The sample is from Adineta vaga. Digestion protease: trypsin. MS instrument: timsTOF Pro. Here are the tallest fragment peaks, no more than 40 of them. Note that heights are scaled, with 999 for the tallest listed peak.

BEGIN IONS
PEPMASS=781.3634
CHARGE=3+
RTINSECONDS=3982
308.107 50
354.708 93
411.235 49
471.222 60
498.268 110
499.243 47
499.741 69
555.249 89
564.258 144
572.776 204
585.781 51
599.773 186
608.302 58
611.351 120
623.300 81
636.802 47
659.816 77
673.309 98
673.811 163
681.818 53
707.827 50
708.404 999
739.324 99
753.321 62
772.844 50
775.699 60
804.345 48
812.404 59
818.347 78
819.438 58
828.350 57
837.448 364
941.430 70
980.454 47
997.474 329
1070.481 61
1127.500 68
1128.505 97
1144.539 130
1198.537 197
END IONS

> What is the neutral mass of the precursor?
Multiplying (m/z − 1.00728) by 3 gives a neutral mass of 2341.068 Da.

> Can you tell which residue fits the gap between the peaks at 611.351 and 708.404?
A residue mass of 97.053, that of proline (P), matches the observed gap of 97.053.

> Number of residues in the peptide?
21 residues.

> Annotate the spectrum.
308.107 internal FC(cam); 354.708 y7²⁺; 411.235 y4; 471.222 b8²⁺; 498.268 y5; 499.243 y9²⁺; 555.249 b10-H2O²⁺; 564.258 b10²⁺; 572.776 y10²⁺; 599.773 b11²⁺; 608.302 y11²⁺; 611.351 y6; 636.802 y12²⁺; 673.309 b12²⁺; 708.404 y7; 753.321 b13²⁺; 819.438 y8-H2O; 837.448 y8; 941.430 b8; 997.474 y9; 1070.481 b9; 1127.500 b10; 1144.539 y10; 1198.537 b11

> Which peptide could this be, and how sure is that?
LPDHVSYEEGAFC(cam)EPLSVGVH (near certain)

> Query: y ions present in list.
y4, y5, y6, y7, y8, y9, y10, y11 and y12.

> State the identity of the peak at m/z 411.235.
The identity of the m/z 411.235 peak is y4: the last 4 residues (VGVH), charge 1+.

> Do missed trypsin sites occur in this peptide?
Missed cleavages: none.

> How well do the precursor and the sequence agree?
-0.1 ppm, based on a calculated m/z of 781.3634.